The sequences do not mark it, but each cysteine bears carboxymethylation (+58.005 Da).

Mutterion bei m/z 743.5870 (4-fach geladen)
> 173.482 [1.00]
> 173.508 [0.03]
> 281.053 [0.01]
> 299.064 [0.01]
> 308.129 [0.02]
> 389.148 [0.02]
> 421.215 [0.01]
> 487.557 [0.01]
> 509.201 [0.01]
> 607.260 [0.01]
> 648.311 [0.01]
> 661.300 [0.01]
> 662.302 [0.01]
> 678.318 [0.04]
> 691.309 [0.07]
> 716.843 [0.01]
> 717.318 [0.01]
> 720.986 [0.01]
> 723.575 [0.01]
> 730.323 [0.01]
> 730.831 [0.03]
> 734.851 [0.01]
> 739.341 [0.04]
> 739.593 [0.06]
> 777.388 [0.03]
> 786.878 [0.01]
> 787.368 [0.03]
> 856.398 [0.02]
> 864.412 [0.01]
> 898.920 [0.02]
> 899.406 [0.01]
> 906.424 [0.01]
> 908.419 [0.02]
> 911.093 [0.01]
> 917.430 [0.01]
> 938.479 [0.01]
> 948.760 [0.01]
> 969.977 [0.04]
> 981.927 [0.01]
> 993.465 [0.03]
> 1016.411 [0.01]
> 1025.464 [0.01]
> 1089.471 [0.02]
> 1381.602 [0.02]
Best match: QNYLSEHCPPLHLPGSM[+15.9949]SEVQELCK (confidence 90%)
Modified residues: oxidation on M17 | Matched intensity: 21% | Bonds covered: 9 of 24 | Order taken from the database: Q1-C8, P9-H12, P14-M17, Q21-E22, C24-K25
Assigned peaks:
308.129 → y2
389.148 → b3-NH3
421.215 → y3
678.318 → y5
691.309 → y12++
739.341 → b12++
777.388 → y6
786.878 → b13-H2O++
787.368 → b13-NH3++
906.424 → y7
969.977 → y17++
993.465 → y8
1089.471 → b19-NH3++
1381.602 → y12

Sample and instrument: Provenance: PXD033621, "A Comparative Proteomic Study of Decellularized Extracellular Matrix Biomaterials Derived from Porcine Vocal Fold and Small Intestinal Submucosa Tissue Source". The sample is from Sus scrofa. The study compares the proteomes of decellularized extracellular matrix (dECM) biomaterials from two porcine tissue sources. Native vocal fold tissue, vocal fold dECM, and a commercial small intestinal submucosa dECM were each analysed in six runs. Vocal fold dECM made by NaCl lysis, nuclease and isopropanol washes, then cryomilling. Lysates run as a single stacking gel band, reduced with DTT, alkylated with iodoacetic acid, trypsin digested. Nano-LC C18 3 h gradient, Orbitrap Fusion, HCD top speed. The sample: material: vocal fold; treatment: native (not decellularized). The protein sample was treated with trypsin for digestion. The instrument used was Orbitrap Fusion.